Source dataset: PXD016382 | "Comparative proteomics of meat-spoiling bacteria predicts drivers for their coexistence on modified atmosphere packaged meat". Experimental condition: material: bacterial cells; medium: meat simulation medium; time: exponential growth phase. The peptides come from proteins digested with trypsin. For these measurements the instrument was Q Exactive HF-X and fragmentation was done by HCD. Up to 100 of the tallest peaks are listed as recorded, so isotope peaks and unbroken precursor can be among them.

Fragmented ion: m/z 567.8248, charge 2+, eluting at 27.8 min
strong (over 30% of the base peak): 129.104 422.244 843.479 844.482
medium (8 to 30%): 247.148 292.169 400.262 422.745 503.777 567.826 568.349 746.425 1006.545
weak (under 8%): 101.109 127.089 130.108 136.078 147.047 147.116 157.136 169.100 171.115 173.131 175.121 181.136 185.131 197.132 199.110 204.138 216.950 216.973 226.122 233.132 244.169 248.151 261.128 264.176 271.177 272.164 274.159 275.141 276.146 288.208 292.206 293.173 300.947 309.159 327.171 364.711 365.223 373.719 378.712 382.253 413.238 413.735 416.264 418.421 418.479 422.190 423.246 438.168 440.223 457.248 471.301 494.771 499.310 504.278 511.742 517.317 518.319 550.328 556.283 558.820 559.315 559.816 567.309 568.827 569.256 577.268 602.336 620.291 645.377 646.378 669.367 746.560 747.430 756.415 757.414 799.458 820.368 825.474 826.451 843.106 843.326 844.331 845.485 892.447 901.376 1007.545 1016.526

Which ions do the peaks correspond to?
175.121,y1+ +R
288.208,y2+ +L
416.264,y3+ +Q
517.317,y4+ +T
645.377,y5+ +Q
746.425,y6+ +T
373.719,y6++
843.479,y7+ +P
422.244,y7++
1006.545,y8+ +Y
503.777,y8++
292.169,b2+ +KY
271.177,y2-NH3+
499.310,y4-H2O+
364.711,y6-H2O++
825.474,y7-H2O+
826.451,y7-NH3+
413.238,y7-H2O++
494.771,y8-H2O++
274.159,b2-H2O+
275.141,b2-NH3+
101.109,a1+
264.176,a2+
558.820,p-H2O++
559.315,p-NH3++
567.826,p++
171.115,internal-PT-CO
199.110,internal-PT
233.132,internal-YP-CO
261.128,internal-YP
309.159,internal-PTQ-H2O
327.171,internal-PTQ
556.283,internal-PTQTQ
669.367,internal-PTQTQL
136.078,imm Y
276.146,b2-NH3+ isotope
293.173,b2+ isotope
413.735,y7-H2O++ isotope
422.745,y7++ isotope
423.246,y7++ 2nd isotope
504.278,y8++ isotope
518.319,y4+ isotope
559.816,p-NH3++ isotope
646.378,y5+ isotope
747.430,y6+ isotope
844.482,y7+ isotope
845.485,y7+ 2nd isotope
1007.545,y8+ isotope

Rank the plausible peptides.
1. KYPTQTQLR | 0.99

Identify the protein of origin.
Pitrilysin family protein (RAK27_06505, A0AAW9K1V1, Carnobacterium maltaromaticum), residues 53 to 61.